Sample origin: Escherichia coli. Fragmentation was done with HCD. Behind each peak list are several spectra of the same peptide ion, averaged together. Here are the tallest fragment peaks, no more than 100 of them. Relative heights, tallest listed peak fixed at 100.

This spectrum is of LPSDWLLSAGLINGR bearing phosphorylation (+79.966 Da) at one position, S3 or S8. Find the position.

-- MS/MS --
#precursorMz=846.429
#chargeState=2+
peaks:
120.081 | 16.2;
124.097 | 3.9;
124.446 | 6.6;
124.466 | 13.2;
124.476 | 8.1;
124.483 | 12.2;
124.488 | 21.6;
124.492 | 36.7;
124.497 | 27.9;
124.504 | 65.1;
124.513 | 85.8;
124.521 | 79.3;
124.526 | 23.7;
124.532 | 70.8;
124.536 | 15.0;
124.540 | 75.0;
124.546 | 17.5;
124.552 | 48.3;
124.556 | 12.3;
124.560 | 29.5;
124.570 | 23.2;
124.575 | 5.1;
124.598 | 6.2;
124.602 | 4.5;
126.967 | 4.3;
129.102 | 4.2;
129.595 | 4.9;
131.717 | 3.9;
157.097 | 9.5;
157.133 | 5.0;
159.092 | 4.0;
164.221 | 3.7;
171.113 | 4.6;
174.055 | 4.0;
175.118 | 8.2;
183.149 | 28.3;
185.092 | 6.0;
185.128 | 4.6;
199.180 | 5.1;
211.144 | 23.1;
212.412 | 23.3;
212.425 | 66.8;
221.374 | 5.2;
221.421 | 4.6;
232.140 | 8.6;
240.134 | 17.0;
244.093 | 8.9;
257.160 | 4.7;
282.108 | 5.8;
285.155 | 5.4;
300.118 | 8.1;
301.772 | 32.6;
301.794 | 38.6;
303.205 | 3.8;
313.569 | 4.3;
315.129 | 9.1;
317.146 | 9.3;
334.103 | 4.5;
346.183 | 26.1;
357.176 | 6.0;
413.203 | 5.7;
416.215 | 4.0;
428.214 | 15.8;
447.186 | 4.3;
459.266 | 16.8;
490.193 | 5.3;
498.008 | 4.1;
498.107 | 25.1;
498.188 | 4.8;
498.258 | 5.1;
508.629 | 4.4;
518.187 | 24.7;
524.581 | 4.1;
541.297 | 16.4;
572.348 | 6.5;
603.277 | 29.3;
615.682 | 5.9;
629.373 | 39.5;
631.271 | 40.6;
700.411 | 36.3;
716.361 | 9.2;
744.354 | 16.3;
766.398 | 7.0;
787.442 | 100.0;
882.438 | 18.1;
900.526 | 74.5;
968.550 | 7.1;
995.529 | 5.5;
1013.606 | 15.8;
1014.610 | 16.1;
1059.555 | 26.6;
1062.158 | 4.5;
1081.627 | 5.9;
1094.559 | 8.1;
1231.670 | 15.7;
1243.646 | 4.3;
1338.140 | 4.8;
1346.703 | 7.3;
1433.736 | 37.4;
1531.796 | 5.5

The modification is located at S3, i.e. LPS(+79.97)DWLLSAGLINGR. Ion(s) y8 at 787.442, y9 at 900.526 and y10 at 1013.606: match for S3, no match for S8.

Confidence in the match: 99%
Ion assignments:
y1 175.118
y2 232.140
y3 346.183
y4 459.266
y5 572.348
y6 629.373
y7 700.411
y8 787.442
y9 900.526
y10 1013.606
b2 211.144
a2 183.149
internal-ING 285.155
imm W 159.092
y10+i 1014.610